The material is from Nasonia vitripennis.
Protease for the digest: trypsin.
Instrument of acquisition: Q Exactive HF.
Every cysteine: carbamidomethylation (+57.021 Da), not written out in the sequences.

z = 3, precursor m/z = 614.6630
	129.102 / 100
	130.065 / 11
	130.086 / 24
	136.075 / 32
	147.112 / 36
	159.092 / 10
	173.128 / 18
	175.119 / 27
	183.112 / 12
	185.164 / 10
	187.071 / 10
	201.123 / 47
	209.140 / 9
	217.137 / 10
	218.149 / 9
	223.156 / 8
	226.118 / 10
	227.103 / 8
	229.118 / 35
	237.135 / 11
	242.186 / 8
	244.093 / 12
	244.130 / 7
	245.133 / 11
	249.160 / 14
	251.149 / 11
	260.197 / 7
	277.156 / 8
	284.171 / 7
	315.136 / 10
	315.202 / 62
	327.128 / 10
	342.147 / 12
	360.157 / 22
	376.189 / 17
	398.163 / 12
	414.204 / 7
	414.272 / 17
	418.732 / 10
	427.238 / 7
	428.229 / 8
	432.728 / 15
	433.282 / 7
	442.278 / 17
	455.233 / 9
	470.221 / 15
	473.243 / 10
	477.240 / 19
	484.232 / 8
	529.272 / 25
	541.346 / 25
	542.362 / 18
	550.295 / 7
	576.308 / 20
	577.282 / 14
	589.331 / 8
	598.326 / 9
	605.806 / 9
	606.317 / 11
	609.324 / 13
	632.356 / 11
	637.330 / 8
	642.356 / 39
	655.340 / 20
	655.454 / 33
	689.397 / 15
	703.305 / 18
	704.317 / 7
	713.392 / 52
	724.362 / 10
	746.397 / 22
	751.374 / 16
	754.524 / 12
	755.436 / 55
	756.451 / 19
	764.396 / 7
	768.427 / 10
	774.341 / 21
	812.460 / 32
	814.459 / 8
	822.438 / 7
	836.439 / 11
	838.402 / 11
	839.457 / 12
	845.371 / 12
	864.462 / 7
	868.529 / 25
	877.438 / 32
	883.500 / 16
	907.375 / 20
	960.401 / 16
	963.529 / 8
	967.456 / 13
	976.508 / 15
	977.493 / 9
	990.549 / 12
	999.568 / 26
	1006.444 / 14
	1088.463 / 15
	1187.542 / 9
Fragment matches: 129.102 (y1-H2O), 130.086 (y1-NH3), 147.112 (y1), 159.092 (imm. W), 201.123 (y2-NH3), 218.149 (y2), 226.118 (b2-H2O), 227.103 (b2-NH3), 244.130 (b2), 315.202 (y3), 398.163 (b4-H2O), 414.272 (y4), 433.282 (y8-NH3++), 542.362 (y5), 655.454 (y6), 703.305 (b6), 754.524 (y7), 764.396 (b14++), 774.341 (b7), 845.371 (b8), 960.401 (b9), 1088.463 (b10), 1187.542 (b11)
Ranking:
1. KDDGTWAADQVIKVPAK (very high)
Modifications: none
Elemental formula: C82H132N22O26
Precursor error: -0.6 ppm
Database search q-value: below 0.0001
Residues the ladder does not order: K1-D2, D3-W6